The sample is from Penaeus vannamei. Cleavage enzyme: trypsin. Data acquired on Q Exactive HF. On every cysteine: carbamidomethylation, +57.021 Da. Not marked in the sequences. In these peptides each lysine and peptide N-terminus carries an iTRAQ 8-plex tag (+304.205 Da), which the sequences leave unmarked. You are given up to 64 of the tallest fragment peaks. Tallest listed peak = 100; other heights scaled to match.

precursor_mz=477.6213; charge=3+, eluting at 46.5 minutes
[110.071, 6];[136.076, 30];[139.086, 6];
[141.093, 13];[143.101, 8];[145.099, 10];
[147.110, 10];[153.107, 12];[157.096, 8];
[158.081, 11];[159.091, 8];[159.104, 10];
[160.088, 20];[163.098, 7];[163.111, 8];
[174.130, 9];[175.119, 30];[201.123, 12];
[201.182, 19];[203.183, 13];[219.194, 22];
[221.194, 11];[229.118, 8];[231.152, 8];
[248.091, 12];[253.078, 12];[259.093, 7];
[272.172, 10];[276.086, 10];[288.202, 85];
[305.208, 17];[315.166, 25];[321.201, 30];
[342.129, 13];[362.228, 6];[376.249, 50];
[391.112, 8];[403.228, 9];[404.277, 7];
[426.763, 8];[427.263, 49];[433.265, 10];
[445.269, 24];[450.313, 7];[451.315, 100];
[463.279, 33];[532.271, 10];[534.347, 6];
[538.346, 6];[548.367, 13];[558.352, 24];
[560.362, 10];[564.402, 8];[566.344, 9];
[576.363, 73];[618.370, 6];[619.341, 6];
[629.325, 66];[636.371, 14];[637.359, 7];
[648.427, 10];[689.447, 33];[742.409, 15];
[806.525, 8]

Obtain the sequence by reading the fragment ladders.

Precursor m/z 477.6213, charge 3+, neutral mass 1429.842 Da.

The y series is read from the C-terminus and starts from water plus a proton (19.018):
y1 175.119: +156.101 = R
y2 288.202: +113.083 = L/I
y3 403.228: +115.026 = D
y4 532.271: +129.043 = E
y5 629.325: +97.054 = P
y6 742.409: +113.084 = L/I
End of the y ladder to MH+: 688.44 = a gap that this step does not resolve

b series, N-terminal end first, starting from the mass of a proton (1.007):
b1 376.249: +375.242 = A with the terminal +304.21
b2 463.279: +87.030 = S
b3 576.363: +113.084 = L/I
b4 689.447: +113.084 = L/I

The peptide that matches is ASLILPEDIR, with a calculated mass of 1429.845 Da. The mass differences alone cannot distinguish L from I.

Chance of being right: 99%
Labelled peaks: y1 at 175.119; internal SL at 201.123; internal DI at 229.118; y2 at 288.202; y5^2 at 315.166; internal PED at 342.129; b1 at 376.249; y3 at 403.228; b2-H2O at 445.269; b2 at 463.279; y4 at 532.271; a3 at 548.367; b3-H2O at 558.352; b3 at 576.363; y5 at 629.325; b4 at 689.447; y6 at 742.409